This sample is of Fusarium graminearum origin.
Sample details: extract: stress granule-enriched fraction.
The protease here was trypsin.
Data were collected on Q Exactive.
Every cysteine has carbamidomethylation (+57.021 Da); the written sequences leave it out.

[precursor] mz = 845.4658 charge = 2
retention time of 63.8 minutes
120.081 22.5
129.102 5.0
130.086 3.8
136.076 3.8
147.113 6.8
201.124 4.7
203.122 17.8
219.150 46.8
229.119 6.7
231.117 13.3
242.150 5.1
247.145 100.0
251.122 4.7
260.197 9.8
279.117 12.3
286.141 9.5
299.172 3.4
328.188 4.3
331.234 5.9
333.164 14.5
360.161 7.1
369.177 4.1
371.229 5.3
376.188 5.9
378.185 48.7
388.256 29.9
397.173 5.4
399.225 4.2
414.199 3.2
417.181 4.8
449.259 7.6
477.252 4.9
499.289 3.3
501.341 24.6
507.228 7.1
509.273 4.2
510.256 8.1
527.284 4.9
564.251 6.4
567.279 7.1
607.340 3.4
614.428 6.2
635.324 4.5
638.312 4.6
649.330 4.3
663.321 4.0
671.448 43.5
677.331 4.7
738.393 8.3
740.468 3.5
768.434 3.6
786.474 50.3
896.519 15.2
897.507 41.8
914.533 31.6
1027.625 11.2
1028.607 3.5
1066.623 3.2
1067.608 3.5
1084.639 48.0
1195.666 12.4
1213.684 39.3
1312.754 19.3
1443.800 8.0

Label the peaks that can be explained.
147.113  y1
260.197  y2
331.234  y3
388.256  y4
501.341  y5
614.428  y6
671.448  y7
786.474  y8
914.533  y9
1027.625  y10
1084.639  y11
1213.684  y12
607.340  y12(2+)
1312.754  y13
1443.800  y14
247.145  b2
378.185  b3
477.252  b4
663.321  b6
129.102  y1-H2O
130.086  y1-NH3
371.229  y4-NH3
897.507  y9-NH3
449.259  y9-NH3(2+)
1067.608  y11-NH3
1195.666  y12-H2O
219.150  a2
635.324  a6
201.124  internal VE-CO
203.122  internal MV-CO
229.119  internal VE
231.117  internal MV
242.150  internal IQ
251.122  internal FM-CO
279.117  internal FM
286.141  internal VEG
299.172  internal GIQ
360.161  internal MVE
399.225  internal VEGI
414.199  internal GIQN(deam)
417.181  internal MVEG
507.228  internal FMVE
120.081  imm. F

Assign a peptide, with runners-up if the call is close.
VFMVEGIQN(deam)GILGALK 99%

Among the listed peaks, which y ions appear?
y1, y2, y3, y4, y5, y6, y7, y8, y9, y10, y11, y12, y13 and y14.